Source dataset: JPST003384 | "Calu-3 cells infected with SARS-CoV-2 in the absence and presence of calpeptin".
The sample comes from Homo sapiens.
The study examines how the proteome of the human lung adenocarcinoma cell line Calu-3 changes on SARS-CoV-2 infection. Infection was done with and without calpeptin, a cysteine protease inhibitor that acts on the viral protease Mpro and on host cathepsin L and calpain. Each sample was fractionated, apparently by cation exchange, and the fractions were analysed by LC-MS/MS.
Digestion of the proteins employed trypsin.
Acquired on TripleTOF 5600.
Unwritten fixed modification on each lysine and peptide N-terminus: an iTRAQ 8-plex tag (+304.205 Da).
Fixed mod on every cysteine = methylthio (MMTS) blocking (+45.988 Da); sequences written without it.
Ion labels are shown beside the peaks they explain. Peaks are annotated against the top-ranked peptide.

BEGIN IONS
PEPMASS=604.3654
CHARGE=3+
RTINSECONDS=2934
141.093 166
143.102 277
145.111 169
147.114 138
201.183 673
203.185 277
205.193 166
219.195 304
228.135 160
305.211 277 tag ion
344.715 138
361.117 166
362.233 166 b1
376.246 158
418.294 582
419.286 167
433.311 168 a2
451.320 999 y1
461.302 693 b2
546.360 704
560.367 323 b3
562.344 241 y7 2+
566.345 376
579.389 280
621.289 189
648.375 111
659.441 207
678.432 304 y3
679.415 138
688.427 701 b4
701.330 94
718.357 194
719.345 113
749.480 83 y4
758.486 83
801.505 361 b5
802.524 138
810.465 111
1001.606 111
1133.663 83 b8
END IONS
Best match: GVVQLFNAVQK
Confidence: strong, 90%
Close rivals: none close
Monoisotopic mass: 1810.0926 Da; Precursor error: -10.1 ppm; Bond coverage: 8 of 10; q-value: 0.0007; Organism: Homo sapiens